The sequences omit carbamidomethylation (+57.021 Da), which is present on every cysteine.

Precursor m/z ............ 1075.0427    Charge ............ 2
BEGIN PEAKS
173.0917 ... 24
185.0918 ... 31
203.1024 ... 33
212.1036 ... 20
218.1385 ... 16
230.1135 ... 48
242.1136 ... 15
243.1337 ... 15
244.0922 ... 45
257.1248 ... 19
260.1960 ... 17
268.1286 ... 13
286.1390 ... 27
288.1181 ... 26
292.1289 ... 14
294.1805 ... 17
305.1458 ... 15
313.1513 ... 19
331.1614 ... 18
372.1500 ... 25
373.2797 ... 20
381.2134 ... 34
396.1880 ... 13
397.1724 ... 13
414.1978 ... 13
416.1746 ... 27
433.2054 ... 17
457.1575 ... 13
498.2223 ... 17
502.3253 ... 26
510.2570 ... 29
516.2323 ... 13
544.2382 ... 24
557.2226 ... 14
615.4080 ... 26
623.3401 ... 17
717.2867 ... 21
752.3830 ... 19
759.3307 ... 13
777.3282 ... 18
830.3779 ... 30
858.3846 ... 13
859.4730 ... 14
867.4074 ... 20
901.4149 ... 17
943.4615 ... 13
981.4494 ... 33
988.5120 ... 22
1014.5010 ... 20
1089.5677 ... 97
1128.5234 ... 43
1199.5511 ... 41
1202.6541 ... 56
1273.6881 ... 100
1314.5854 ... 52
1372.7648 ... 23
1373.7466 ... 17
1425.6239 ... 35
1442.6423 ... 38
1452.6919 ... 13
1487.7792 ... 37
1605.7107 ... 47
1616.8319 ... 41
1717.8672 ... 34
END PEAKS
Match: TTTQTEDVAITEEDLELIK
Chance of being right: 99%
Other possibilities: nothing close
Modifications: none; Chemical formula: C91H153N21O38; Cleavages seen: 14 of 18; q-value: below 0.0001; Taxon: Danio rerio; Neutral mass: 2148.071 Da
Fragment matches:
b2-H2O+: 185.0918
b2+: 203.1024
y2+: 260.1960
b3-H2O+: 286.1390
TTQ-H2O internal: 313.1513
TTQ internal: 331.1614
y3+: 373.2797
b4-H2O+: 414.1978
y4+: 502.3253
b5-NH3+: 516.2323
y5+: 615.4080
b7+: 777.3282
b8-H2O+: 858.3846
y7+: 859.4730
y8+: 988.5120
y9+: 1089.5677
y10+: 1202.6541
y11+: 1273.6881
y12+: 1372.7648
y13+: 1487.7792
y14+: 1616.8319
y15+: 1717.8672
Looks chimeric with: TADQQYQDAFNDELESFK/2 at m/z 1074.97, with b2+ 173.0917, b3+ 288.1181, y2+ 294.1805, y3+ 381.2134, b4+ 416.1746, y4+ 510.2570, b5+ 544.2382, y5+ 623.3401, y6+ 752.3830, y7+ 867.4074, y8+ 981.4494, y9+ 1128.5234, y10+ 1199.5511, y11+ 1314.5854, y12+ 1442.6423, y13+ 1605.7107

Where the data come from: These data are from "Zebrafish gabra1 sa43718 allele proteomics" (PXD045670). Organism of origin: Danio rerio. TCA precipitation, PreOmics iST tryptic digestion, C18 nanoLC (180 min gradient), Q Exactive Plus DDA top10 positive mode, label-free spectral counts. Experimental condition: material: whole brain homogenate. Proteolysis: trypsin.